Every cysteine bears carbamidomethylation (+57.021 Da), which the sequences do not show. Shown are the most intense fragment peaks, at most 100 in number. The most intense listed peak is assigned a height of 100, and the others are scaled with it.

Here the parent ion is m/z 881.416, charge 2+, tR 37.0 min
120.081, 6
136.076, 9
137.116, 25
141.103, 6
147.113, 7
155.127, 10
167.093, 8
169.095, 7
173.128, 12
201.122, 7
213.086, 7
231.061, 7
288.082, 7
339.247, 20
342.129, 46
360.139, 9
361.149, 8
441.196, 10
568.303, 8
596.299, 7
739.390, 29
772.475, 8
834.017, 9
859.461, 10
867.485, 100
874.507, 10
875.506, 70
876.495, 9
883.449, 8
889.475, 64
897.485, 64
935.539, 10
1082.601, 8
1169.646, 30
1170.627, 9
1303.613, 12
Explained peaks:
| m/z | ion |
|---|---|
| 120.081 | Imm-F |
| 136.076 | Imm-Y |
| 137.116 | y1-H2O+ |
| 155.127 | y1+ |
| 231.061 | b2+ |
| 288.082 | b3+ |
| 772.475 | y7+ |
| 935.539 | y8+ |
| 1082.601 | y9+ |
| 1169.646 | y10+ |
Proposed sequence: DDGSSMSFYVR[+10.0083]PSPAK[+8.0142] [high]
Elemental formula: C63[13C]12H114N14[15N]6O26S
Calculated monoisotopic mass: 1760.8159 Da
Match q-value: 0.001
Taxon: Homo sapiens
Measured neutral mass: 1760.817 Da
Order not fixed by the main ion series: S4-M6, V10-A15

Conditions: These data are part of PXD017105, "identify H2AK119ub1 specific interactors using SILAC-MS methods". The sample comes from Homo sapiens. Experimental condition: strain: HEK293T; material: nuclear extract pull-down; extract: mononucleosome pull-down, in-gel digest; bait: H2AK119ub1 mononucleosome and unmodified H2A mononucleosome mixed. Protein digestion was performed with trypsin. The fragmentation method was HCD, and the measurements were made on Q Exactive.